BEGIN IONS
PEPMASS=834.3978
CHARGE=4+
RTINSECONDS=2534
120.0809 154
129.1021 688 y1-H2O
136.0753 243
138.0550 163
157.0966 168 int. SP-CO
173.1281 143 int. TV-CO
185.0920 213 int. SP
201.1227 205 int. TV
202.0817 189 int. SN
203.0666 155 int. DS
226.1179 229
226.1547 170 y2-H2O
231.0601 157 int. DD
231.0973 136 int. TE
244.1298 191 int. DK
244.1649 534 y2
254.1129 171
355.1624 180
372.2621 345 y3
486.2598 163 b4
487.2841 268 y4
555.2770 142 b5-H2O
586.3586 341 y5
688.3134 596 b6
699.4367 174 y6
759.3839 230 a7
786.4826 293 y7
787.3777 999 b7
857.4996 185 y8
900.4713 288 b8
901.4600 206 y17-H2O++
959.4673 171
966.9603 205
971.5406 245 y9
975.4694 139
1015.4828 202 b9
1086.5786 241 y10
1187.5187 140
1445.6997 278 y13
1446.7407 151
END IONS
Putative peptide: KLEDSDVIDDSNSPSSTVTEEN[Deamidated]NASIVDKPK (prob. 0.75); alternatively KLEDSDVIDDSNSPSSTVTEENN[Deamidated]ASIVDKPK (prob. 0.25)
The doubt is over which residue is modified.

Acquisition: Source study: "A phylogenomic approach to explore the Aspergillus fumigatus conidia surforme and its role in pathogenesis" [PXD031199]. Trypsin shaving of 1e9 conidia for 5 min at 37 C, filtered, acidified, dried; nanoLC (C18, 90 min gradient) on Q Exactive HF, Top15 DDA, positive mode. Experimental condition: material: conidial surface peptides (trypsin shaving); medium: potato dextrose agar. Protease for the digest: trypsin. Instrument used: Q Exactive HF.